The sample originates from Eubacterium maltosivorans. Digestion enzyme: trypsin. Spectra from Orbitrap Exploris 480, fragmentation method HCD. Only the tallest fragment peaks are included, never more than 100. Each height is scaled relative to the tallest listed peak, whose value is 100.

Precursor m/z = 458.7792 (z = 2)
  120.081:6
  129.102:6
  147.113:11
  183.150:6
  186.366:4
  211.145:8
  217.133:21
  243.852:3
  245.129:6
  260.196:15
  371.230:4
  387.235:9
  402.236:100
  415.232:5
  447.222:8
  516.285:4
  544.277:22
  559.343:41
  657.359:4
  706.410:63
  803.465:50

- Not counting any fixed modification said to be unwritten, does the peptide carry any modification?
  Nope.

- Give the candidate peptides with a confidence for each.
  IPFGLEIK [0.99]

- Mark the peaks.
  120.081 → immonium F
129.102 → y1-H2O
147.113 → y1
183.150 → a2
211.145 → b2
217.133 → int(PF-CO)
245.129 → int(PF)
260.196 → y2
371.230 → y3-H2O
387.235 → a4
402.236 → y7++
415.232 → b4
447.222 → int(FGLE)
544.277 → int(PFGLE)
559.343 → y5
657.359 → b6
706.410 → y6
803.465 → y7

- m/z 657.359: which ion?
  The ion at m/z 657.359 is b6, corresponding to the first 6 residues (IPFGLE), charge 1+.

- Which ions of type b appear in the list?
  b2, b4 and b6.

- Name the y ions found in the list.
  y1, y2, y5, y6 and y7.

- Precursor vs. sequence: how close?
  The calculated m/z is 458.7788, so the error is +1.0 ppm.